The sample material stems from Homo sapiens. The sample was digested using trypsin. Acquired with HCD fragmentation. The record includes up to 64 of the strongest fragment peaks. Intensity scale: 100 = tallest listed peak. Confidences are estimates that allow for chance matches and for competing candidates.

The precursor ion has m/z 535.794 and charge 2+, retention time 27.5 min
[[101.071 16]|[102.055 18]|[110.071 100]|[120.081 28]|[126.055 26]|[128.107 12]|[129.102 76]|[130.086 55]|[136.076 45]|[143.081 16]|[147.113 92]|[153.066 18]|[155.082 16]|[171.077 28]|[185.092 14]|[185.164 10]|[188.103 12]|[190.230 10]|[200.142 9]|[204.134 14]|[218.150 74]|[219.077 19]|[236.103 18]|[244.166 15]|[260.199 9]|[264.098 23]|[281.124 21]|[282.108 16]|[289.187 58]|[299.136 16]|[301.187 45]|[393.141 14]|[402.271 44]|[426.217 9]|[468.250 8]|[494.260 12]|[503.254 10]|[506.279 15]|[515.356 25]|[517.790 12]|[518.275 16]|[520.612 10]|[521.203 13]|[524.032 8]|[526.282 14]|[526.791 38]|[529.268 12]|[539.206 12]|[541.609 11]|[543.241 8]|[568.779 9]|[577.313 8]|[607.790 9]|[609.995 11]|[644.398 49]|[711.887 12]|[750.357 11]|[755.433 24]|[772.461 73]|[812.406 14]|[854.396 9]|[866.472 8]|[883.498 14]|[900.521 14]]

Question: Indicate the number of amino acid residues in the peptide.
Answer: The peptide is 9 residues long.

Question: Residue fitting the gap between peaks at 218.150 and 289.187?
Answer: With a residue mass of 71.037, alanine (A) matches the gap of 71.037.

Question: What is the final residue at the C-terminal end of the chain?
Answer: It is lysine (K).

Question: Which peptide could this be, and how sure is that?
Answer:
  [Acetyl]-QQQEILAAK	0.99

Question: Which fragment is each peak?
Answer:
ion	m/z
immonium Q	101.071
immonium E	102.055
y1-H2O	129.102
y1-NH3	130.086
a1	143.081
y1	147.113
b1	171.077
y2-H2O	200.142
y2	218.150
b2-H2O	281.124
b2-NH3	282.108
y3	289.187
b2	299.136
y4	402.271
y5	515.356
precursor-H2O++	526.791
b4-NH3	539.206
y6	644.398
y7-NH3	755.433
y7	772.461
y8	900.521